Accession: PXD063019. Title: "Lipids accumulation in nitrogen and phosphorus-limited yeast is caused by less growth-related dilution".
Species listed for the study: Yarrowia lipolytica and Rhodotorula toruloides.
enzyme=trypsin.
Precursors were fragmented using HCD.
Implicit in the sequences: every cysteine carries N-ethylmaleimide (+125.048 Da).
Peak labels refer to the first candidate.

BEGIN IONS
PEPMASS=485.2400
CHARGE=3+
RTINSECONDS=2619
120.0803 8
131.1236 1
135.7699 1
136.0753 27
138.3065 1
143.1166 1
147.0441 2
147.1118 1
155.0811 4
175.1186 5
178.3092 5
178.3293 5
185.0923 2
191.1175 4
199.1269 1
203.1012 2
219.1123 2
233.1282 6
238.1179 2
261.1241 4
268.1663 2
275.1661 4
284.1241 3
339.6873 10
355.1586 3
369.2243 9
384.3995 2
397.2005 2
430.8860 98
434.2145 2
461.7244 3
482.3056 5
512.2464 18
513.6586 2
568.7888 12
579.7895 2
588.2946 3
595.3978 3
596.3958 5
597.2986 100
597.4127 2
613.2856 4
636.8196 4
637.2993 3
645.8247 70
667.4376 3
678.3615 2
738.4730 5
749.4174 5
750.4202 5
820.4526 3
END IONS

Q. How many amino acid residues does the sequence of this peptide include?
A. The peptide has 12 residues.

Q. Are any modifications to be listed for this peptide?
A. No modification to report.

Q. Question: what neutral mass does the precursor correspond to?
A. (m/z − 1.00728) × 3 = 1452.698 Da.

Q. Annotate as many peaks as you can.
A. 175.1186 is y1+, 275.1661 is y4++, 678.3615 is y5+, 339.6873 is y5++, 397.2005 is y6++, 461.7244 is y7++, 512.2464 is y8++, 568.7888 is y9++, 597.2986 is y10++, 645.8247 is y11++, 430.8860 is y11+++, 261.1241 is b2+, 588.2946 is y10-H2O++, 636.8196 is y11-H2O++, 233.1282 is a2+, 155.0811 is PG internal, 191.1175 is AF-CO internal, 219.1123 is AF internal, 268.1663 is PGL internal, 613.2856 is PGLTED internal, 120.0803 is imm(F), 136.0753 is imm(Y)

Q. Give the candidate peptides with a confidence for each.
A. YPGLTEDEAFRR 0.99